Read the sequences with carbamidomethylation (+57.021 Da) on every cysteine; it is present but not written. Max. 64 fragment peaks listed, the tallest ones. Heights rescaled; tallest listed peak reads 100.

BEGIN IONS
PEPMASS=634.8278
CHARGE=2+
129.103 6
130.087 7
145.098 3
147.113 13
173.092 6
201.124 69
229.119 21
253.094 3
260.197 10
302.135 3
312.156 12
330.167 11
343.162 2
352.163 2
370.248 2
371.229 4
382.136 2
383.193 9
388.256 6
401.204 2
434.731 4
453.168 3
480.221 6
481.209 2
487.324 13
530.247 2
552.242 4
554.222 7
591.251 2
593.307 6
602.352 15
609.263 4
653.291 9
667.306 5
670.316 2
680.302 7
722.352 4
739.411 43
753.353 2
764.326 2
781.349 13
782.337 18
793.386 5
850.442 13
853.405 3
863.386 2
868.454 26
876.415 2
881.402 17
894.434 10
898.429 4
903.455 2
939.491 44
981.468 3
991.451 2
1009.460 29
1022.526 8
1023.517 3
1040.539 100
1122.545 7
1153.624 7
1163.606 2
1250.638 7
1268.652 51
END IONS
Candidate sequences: {"DITAEHDVQIK": "99%"}
Monoisotopic mass: 1267.6408 Da; Precursor error: +0.2 ppm; Bond coverage: 10 of 10; Observed mass: 1267.641 Da; Stretches of unproven order: none
Fragment assignments: 129.103 [y1-H2O], 130.087 [y1-NH3], 145.098 [TA-CO internal], 147.113 [y1], 173.092 [TA internal], 201.124 [a2], 229.119 [b2], 253.094 [HD internal], 260.197 [y2], 302.135 [TAE internal], 312.156 [b3-H2O], 330.167 [b3], 343.162 [DVQ internal], 352.163 [HDV internal], 370.248 [y3-H2O], 371.229 [y3-NH3], 382.136 [EHD internal], 383.193 [b4-H2O], 388.256 [y3], 401.204 [b4], 434.731 [y7++], 480.221 [HDVQ internal], 481.209 [EHDV internal], 487.324 [y4], 530.247 [b5], 602.352 [y5], 667.306 [b6], 739.411 [y6], 764.326 [b7-H2O], 782.337 [b7], 850.442 [y7-H2O], 853.405 [a8], 863.386 [b8-H2O], 868.454 [y7], 881.402 [b8], 939.491 [y8], 981.468 [a9], 991.451 [b9-H2O], 1009.460 [b9], 1022.526 [y9-H2O], 1023.517 [y9-NH3], 1040.539 [y9], 1122.545 [b10], 1153.624 [y10], 1268.652 [precursor]

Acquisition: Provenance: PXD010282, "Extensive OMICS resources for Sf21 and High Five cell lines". The study covers Spodoptera frugiperda and Trichoplusia ni. Sample details: strain: High Five; material: cells; extract: tryptic peptides, high pH reversed-phase prefractionated; method: MaxQuant Andromeda peak list, HCD FTMS. Proteins were digested with trypsin. Fragments with a clear isotope pattern were recalculated as singly charged ions.